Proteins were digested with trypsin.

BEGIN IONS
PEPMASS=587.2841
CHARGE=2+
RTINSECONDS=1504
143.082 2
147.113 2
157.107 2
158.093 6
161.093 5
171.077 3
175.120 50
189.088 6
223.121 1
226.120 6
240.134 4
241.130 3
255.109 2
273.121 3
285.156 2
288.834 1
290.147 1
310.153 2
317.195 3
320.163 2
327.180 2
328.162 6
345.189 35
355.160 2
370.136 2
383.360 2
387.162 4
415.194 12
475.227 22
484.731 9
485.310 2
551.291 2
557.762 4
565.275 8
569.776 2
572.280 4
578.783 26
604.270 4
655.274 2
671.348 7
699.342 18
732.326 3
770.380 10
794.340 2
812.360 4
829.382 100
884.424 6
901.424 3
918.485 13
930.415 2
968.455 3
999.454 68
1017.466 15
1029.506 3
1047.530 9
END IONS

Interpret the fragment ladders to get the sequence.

The precursor is at m/z 587.2841, its charge is 2+, and its neutral mass is 1172.554 Da.

The y series goes from the C-terminus, and its starting value is water plus a proton (19.018):
y1 175.120: +156.102 = R
y2 290.147: +115.027 = D
y4 475.227: +185.080 = possibly A + N, or G + Q
y5 604.270: +129.043 = E
y6 732.326: +128.056 = Q
y7 829.382: +97.056 = P
Intact peptide (MH+) less the final y ion: 344.18 = unidentified residues

In the b series, reading runs from the N-terminus and begins at a proton (1.007):
b2 189.088: +188.081 = possibly G + M, or S + T
b3 345.189: +156.101 = R
b? 699.342: +354.153 = unidentified residues
b? 770.380: +71.038 = A
b? 884.424: +114.044 = N
b? 999.454: +115.030 = D
Subtracting water and the last b ion from MH+: 156.10 = R

Putting the steps together: <188.081>RPQEANDR. This is not a full sequence.

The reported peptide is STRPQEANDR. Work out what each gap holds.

188.081 = ST (calculated 188.080)
The peptide's calculated mass is 1172.553 Da.

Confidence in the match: firm
Fragment assignments: 157.107: y1-H2O+; 158.093: y1-NH3+; 161.093: a2+; 171.077: b2-H2O+; 175.120: y1+; 189.088: b2+; 226.120: PQ internal; 273.121: y2-NH3+; 290.147: y2+; 317.195: a3+; 327.180: b3-H2O+; 328.162: b3-NH3+; 345.189: b3+; 355.160: PQE internal; 387.162: y3-NH3+; 415.194: y7++; 475.227: y4+; 484.731: y8-NH3++; 604.270: y5+; 655.274: PQEAND internal; 671.348: a6+; 699.342: b6+; 732.326: y6+; 770.380: b7+; 812.360: y7-NH3+; 829.382: y7+; 884.424: b8+; 968.455: y8-NH3+; 999.454: b9+